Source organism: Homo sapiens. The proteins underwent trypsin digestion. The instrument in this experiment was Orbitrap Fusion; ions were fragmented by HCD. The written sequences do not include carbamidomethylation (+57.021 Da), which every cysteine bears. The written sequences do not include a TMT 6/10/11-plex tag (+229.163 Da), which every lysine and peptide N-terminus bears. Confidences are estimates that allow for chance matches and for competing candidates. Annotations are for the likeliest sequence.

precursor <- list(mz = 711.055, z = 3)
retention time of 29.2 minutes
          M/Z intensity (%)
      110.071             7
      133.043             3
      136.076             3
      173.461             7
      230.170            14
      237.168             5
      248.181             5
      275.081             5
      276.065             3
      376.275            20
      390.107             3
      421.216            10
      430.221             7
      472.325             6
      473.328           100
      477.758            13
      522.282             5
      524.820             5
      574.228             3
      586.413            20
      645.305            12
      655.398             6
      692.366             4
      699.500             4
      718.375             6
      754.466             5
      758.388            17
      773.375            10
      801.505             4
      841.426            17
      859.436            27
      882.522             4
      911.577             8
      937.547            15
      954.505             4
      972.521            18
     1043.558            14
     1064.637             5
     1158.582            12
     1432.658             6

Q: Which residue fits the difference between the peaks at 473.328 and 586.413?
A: Gap 113.085: leucine or isoleucine (L/I), residue mass 113.084.

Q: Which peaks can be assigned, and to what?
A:
| m/z | ion |
|---|---|
| 376.28 | y1 |
| 473.33 | y2 |
| 237.17 | y2++ |
| 586.41 | y3 |
| 699.50 | y4 |
| 645.31 | b4 |
| 758.39 | b5 |
| 859.44 | b6 |
| 972.52 | b7 |
| 1043.56 | b8 |
| 1158.58 | b9 |
| 1432.66 | b11 |
| 841.43 | b6-H2O |
| 954.51 | b7-H2O |
| 275.08 | internal CN |
| 276.07 | internal DC |
| 390.11 | internal DCN |
| 133.04 | imm. C(cam) |
| 230.17 | whole tag |

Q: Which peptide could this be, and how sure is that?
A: DGNELTLADCNLLPK
Posterior probability: 99%

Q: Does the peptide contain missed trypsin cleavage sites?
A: There are none.